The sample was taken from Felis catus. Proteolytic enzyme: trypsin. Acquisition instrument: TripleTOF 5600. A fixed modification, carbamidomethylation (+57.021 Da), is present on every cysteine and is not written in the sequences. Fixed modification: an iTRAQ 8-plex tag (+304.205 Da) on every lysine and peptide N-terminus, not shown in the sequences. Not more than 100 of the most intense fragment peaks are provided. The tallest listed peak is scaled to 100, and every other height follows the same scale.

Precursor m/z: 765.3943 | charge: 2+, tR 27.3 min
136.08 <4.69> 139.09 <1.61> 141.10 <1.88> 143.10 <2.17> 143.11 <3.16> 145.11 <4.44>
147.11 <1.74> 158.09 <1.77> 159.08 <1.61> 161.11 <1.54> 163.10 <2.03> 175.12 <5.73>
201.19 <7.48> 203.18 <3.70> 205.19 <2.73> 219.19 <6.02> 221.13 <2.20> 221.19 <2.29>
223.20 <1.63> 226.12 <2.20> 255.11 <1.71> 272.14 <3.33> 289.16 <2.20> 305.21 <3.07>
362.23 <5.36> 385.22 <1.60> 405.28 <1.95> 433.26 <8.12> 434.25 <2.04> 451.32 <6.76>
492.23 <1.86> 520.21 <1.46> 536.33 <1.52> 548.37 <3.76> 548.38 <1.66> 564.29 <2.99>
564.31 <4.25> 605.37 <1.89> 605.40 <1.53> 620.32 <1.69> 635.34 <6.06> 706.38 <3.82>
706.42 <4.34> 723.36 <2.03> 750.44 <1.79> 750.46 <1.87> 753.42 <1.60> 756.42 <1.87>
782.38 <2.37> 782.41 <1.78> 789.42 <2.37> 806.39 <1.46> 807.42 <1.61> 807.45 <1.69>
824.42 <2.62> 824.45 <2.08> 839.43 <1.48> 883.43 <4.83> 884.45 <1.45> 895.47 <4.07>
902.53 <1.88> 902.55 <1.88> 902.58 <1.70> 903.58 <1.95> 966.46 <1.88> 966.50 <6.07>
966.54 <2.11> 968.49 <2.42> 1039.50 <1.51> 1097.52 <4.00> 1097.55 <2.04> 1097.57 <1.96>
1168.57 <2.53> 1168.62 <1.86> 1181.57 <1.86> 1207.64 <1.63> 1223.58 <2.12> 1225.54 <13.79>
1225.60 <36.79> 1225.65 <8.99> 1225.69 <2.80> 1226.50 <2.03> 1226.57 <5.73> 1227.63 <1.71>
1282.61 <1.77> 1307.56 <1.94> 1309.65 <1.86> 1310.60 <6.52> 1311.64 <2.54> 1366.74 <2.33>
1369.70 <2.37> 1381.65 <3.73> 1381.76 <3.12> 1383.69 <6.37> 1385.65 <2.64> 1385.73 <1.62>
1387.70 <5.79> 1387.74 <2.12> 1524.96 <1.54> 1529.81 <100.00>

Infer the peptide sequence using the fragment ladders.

For precursor m/z 765.3943 and charge 2+: neutral mass 1528.774 Da.

Take water plus a proton (19.018) as the start and read the y series from the C-terminus:
y1 175.12: +156.10 = R
y2 289.16: +114.04 = N
y? 723.36: +434.20 = a gap of unknown composition
y? 824.42: +101.06 = T
y? 895.47: +71.05 = A
y? 966.50: +71.03 = A
y? 1097.55: +131.05 = M
MH+ - last y ion: 432.23 = a gap of unknown composition

For the b series, read from the N-terminus and start from a proton (1.007):
b1 362.23: +361.22 = G with the terminal +304.21
b2 433.26: +71.03 = A
b3 564.31: +131.05 = M
b4 635.34: +71.03 = A
b5 706.38: +71.04 = A
b6 807.45: +101.07 = T

So far the sequence reads GAMAAT[gap 434.20]NR, with masses in place of the unread parts.

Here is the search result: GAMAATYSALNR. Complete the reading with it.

434.20 = YSAL (calculated 434.217)
Its calculated mass is 1528.797 Da, and the precursor gives 1528.774.

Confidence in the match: fairly confident
Peak assignments:
ion	m/z
p	1529.81
b2	433.26
y9	966.50
b4	635.34
y1	175.12
b1	362.23
Imm-Y	136.08
b3	564.31
y8	895.47
b5	706.38
y2-NH3	272.14
intact tag	305.21
y7	824.42
y11	1168.57
b6-H2O	789.42
y2	289.16
y10	1097.55
y6	723.36
a2	405.28
y1-NH3	158.09
b6	807.45
y3-NH3	385.22
b8-H2O	1039.50